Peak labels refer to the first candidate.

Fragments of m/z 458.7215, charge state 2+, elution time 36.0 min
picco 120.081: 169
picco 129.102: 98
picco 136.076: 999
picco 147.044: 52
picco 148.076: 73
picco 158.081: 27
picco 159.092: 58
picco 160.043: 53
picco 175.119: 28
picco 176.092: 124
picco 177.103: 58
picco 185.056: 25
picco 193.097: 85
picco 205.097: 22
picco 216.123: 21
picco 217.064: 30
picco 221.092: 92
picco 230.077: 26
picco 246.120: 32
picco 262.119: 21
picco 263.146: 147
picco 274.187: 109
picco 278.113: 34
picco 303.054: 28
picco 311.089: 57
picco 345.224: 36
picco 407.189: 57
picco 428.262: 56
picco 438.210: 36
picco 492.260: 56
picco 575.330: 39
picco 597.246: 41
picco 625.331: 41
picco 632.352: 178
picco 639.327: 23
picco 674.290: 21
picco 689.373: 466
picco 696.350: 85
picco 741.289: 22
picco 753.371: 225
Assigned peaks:
345.224: y3 +RGL
492.260: y4 +M(+15.99)
639.327: y5 +F
696.350: y6 +G
753.371: y7 +G
221.092: b2 +YG
278.113: b3 +G
428.262: y4-CH4SO
575.330: y5-CH4SO
632.352: y6-CH4SO
689.373: y7-CH4SO
193.097: a2
177.103: int. GF-CO
205.097: int. GF
262.119: int. GGF
120.081: immonium F
136.076: immonium Y
Best hit: YGGFM(+15.99)RGL
Assignment confidence: near certain
PTMs: oxidation on M5; Mass error: +1.3 ppm; Explained intensity: 69%; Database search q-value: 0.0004; Protein: Proenkephalin-A (PENK, P01210); Measured neutral mass: 915.428 Da; Peptide ends: one end was not made by the enzyme

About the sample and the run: The sample comes from Homo sapiens. Proteolysis: trypsin. The mass spectrometer used was Q Exactive HF, with HCD as the fragmentation method.